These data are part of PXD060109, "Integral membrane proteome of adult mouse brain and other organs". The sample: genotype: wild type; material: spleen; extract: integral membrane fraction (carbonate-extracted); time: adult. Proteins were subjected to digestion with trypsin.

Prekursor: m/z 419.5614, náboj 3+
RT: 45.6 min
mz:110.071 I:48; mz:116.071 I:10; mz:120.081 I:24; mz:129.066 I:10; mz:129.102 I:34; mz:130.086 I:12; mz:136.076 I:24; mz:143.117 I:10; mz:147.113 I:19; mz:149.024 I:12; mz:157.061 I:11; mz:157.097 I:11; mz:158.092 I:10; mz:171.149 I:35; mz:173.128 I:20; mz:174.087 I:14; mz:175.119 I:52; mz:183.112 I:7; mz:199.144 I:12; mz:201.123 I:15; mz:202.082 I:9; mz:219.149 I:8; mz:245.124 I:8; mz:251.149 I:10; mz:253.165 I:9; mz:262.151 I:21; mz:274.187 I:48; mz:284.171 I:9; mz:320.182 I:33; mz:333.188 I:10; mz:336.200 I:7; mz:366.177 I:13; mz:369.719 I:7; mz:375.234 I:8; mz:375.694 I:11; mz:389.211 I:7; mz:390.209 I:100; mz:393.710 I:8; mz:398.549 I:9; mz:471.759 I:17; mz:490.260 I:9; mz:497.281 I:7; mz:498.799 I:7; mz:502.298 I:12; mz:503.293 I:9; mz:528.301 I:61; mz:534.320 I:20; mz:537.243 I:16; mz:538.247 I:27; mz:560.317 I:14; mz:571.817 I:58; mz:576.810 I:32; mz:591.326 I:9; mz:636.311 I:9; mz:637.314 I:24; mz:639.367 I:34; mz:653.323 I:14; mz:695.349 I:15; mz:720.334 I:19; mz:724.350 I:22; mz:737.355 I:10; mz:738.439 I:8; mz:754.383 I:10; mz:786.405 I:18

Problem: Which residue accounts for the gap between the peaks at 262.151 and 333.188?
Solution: Difference 71.037, in line with alanine (A) (residue mass 71.037).

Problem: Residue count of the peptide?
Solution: A total of 12 residues.

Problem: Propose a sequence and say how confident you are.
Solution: NSLRPEGLGASR
Assignment confidence: high, 99%
Could also be: n/a

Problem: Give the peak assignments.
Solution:
- y1-NH3, 158.092
- a2, 174.087
- y1, 175.119
- b2, 202.082
- y2-NH3, 245.124
- y2, 262.151
- y3, 333.188
- y4, 390.209
- y8++, 393.710
- y9++, 471.759
- y5, 503.293
- y10++, 528.301
- y6, 560.317
- y11++, 571.817
- b7-NH3, 737.355
- b7, 754.383
- y8, 786.405

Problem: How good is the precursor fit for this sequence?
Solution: Error -0.7 ppm vs. calculated m/z 419.5617.